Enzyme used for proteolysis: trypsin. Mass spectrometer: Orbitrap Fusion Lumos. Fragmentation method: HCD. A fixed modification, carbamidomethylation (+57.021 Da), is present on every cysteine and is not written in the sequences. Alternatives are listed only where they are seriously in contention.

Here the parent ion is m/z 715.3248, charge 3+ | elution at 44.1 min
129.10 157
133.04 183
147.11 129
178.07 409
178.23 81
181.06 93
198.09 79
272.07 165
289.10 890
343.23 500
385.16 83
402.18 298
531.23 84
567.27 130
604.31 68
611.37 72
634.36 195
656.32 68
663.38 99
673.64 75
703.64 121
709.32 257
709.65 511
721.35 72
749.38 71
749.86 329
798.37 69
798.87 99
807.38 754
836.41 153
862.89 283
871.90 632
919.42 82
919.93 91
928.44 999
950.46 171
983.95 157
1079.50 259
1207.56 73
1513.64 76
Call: CQLEN(+0.98)GSFKENSDYQPVK (prob. 0.99)
Modified residues: deamidation on N5 | Monoisotopic mass: 2142.9528 Da | Error: -0.1 ppm | Matched intensity: 84%
Assignments: 928.44: y16++, 289.10: b2, 807.38: y14++, 871.90: y15++, 709.65: prec-NH3+++, 343.23: y3, 749.86: y13++, 402.18: b3, 862.89: y15-H2O++, 1079.50: y9, 709.32: prec-H2O+++, 634.36: y5, 133.04: a1, 950.46: y8, 272.07: b2-NH3, 983.95: y17-NH3++, 129.10: y1-H2O, 836.41: y7, 147.11: y1, 798.87: y14-NH3++, 919.93: y16-NH3++, 531.23: b4, 385.16: b3-NH3, 721.35: y12++, 749.38: y6, 798.37: y14-H2O++, 604.31: y10++